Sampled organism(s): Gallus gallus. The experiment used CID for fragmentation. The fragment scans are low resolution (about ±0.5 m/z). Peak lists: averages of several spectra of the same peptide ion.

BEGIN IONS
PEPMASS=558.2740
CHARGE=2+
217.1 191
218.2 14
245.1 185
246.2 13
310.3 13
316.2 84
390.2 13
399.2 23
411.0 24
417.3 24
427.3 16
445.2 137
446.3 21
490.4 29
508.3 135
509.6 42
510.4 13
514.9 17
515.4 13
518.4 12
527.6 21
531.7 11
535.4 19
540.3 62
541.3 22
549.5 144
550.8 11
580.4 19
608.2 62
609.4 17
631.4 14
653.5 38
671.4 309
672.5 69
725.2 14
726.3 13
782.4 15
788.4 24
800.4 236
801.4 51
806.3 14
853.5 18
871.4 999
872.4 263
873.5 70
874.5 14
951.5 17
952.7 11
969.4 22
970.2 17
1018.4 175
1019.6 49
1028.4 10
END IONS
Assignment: PFAEYPTYK, secure
Formula: C55H74N10O15
Calculated monoisotopic mass: 1114.5335 Da
Matched intensity: 82%
Cleavages seen: 6 of 8
Protein: Vitellogenin-2 (VTG2, P02845)
Protein's organism: Gallus gallus
Order taken from the database: P6-Y8
Assigned peaks: a2 (217.1), b2 (245.1), b3 (316.2), b4 (445.2), b4 M+1 (446.3), y4 (508.3), parent-H2O++ (549.5), b5 (608.2), y5 (671.4), y5 M+1 (672.5), b7-H2O (788.4), y6 (800.4), y6 M+1 (801.4), y7 (871.4), y7 M+1 (872.4), b8 (969.4), y8 (1018.4), y8 M+1 (1019.6)